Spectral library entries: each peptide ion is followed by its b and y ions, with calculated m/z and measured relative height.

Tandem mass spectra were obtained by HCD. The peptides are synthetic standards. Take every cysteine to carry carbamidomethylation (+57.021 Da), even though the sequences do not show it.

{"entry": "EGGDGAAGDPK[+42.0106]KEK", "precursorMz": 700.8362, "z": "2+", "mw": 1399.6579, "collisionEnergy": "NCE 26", "peakList": [[147.113,8,"y1"],[244.093,15,"b3"],[359.120,8,"b4"],[487.178,9,"b6"],[521.780,46,"y10++"],[607.804,23,"y12++"],[636.315,23,"y13++"],[671.409,100,"y5"],[730.264,50,"b9"],[843.457,46,"y7"],[914.494,46,"y8"],[985.531,5,"y9"],[1042.553,16,"y10"],[1254.560,6,"b13"]]}

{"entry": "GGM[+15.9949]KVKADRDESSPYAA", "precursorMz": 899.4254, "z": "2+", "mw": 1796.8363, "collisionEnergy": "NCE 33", "peakList": [[161.092,9,"y2"],[262.086,26,"b3"],[390.181,23,"b4"],[421.208,83,"y4"],[489.249,46,"b5"],[508.240,14,"y5"],[689.325,46,"b13++"],[737.851,20,"b14++"],[768.886,9,"y14++"],[803.408,9,"b8"],[819.383,71,"b15++"],[854.902,69,"b16++"],[995.443,31,"y9"],[1074.536,11,"b10"],[1110.470,20,"y10"],[1181.507,57,"y11"],[1290.611,9,"b12"],[1309.602,100,"y12"],[1377.643,26,"b13"],[1408.670,43,"y13"]]}

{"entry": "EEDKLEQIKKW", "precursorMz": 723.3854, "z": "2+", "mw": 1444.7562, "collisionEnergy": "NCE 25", "peakList": [[205.097,6,"y1"],[259.092,3,"b2"],[333.192,41,"y2"],[461.287,14,"y3"],[502.214,3,"b4"],[536.829,17,"y8++"],[574.371,6,"y4"],[594.343,22,"y9++"],[615.298,7,"b5"],[621.340,100,"b10++"],[658.864,9,"y10++"],[702.430,6,"y5"],[744.341,9,"b6"],[831.472,11,"y6"],[872.400,9,"b7"],[944.556,11,"y7"],[985.484,19,"b8"],[1072.651,3,"y8"],[1113.579,26,"b9"],[1187.678,5,"y9"],[1241.674,5,"b10"]]}

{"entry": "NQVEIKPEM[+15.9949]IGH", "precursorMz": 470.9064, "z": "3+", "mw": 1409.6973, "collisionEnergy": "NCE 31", "peakList": [[156.077,58,"y1"],[213.098,23,"y2"],[243.109,63,"b2"],[326.182,9,"y3"],[342.177,10,"b3"],[350.160,22,"y6++"],[414.208,52,"y7++"],[470.750,28,"y8++"],[473.218,9,"y4"],[535.271,52,"y9++"],[584.805,55,"y10++"],[602.260,5,"y5"],[699.313,100,"y6"],[827.408,15,"y7"],[940.492,7,"y8"]]}

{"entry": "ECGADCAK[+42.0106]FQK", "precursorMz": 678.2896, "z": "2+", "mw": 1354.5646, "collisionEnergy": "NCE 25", "peakList": [[147.113,42,"y1"],[275.171,25,"y2"],[290.081,38,"b2"],[347.102,13,"b3"],[412.210,2,"y6++"],[418.139,6,"b4"],[422.240,68,"y3"],[469.724,7,"y7++"],[505.242,9,"y8++"],[533.166,5,"b5"],[533.753,13,"y9++"],[592.345,43,"y4"],[613.768,28,"y10++"],[663.382,40,"y5"],[823.413,62,"y6"],[934.339,6,"b8"],[938.440,98,"y7"],[1009.477,21,"y8"],[1066.499,100,"y9"],[1081.408,2,"b9"],[1209.466,2,"b10"]]}

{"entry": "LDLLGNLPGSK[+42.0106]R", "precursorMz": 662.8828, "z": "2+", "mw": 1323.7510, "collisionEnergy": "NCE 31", "peakList": [[175.119,3,"y1"],[229.118,14,"b2"],[342.202,31,"b3"],[345.224,1,"y2"],[432.257,1,"y3"],[455.286,2,"b4"],[489.278,5,"y4"],[512.308,2,"b5"],[586.331,100,"y5"],[626.351,6,"b6"],[699.415,15,"y6"],[739.435,5,"b7"],[813.458,15,"y7"],[870.479,72,"y8"],[983.563,18,"y9"],[1096.647,3,"y10"],[1211.674,2,"y11"]]}

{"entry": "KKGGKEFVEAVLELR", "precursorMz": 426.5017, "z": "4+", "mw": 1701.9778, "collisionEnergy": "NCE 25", "peakList": [[129.102,3,"b2++"],[175.119,4,"y1"],[257.197,1,"b2"],[265.668,23,"y4++"],[288.203,20,"y2"],[315.203,3,"y5++"],[335.191,1,"b9+++"],[358.870,5,"b10+++"],[391.892,1,"b11+++"],[417.246,53,"y3"],[437.761,3,"b8++"],[502.282,11,"b9++"],[530.330,70,"y4"],[537.801,100,"b10++"],[538.311,57,"y9++"],[587.335,69,"b11++"],[629.398,5,"y5"],[643.877,5,"b12++"],[700.435,2,"y6"],[874.515,2,"b8"]]}

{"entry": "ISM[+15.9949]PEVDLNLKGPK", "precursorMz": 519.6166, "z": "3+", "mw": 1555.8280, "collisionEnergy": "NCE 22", "peakList": [[201.123,10,"b2"],[301.187,2,"y3"],[348.159,5,"b3"],[385.250,7,"y7++"],[492.298,2,"y9++"],[556.819,1,"y10++"],[605.346,100,"y11++"],[656.409,1,"y6"],[678.863,37,"y12++"],[722.379,50,"y13++"],[769.493,1,"y7"],[788.349,3,"b7"],[884.520,2,"y8"],[983.588,1,"y9"],[1209.684,2,"y11"]]}

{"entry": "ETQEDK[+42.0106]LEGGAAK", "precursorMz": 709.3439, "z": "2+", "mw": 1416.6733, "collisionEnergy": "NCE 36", "peakList": [[147.113,28,"y1"],[218.150,36,"y2"],[231.098,5,"b2"],[289.187,14,"y3"],[346.208,23,"y4"],[359.156,6,"b3"],[403.230,100,"y5"],[532.273,83,"y6"],[645.357,75,"y7"],[815.462,38,"y8"],[930.489,52,"y9"],[1059.532,46,"y10"],[1187.590,7,"y11"]]}

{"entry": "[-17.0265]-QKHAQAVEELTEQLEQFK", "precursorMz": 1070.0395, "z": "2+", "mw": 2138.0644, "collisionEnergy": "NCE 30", "peakList": [[147.113,16,"y1"],[240.134,13,"b2"],[294.181,62,"y2"],[377.193,31,"b3"],[422.240,51,"y3"],[448.230,100,"b4"],[551.282,60,"y4"],[576.289,78,"b5"],[647.326,90,"b6"],[664.366,38,"y5"],[674.331,5,"b12++"],[697.346,6,"y11++"],[738.360,26,"b13++"],[746.394,91,"b7"],[792.425,36,"y6"],[794.902,11,"b14++"],[859.423,15,"b15++"],[875.437,34,"b8"],[921.468,22,"y7"],[923.453,11,"b16++"],[950.476,34,"y16++"],[996.987,8,"b17++"],[1004.480,42,"b9"],[1022.515,52,"y8"],[1117.564,39,"b10"],[1135.599,30,"y9"],[1218.611,18,"b11"],[1264.642,31,"y10"],[1347.654,17,"b12"],[1393.685,64,"y11"],[1475.713,21,"b13"],[1492.753,42,"y12"],[1563.790,43,"y13"],[1588.797,14,"b14"],[1691.849,16,"y14"],[1717.839,12,"b15"],[1762.886,21,"y15"],[1845.898,7,"b16"]]}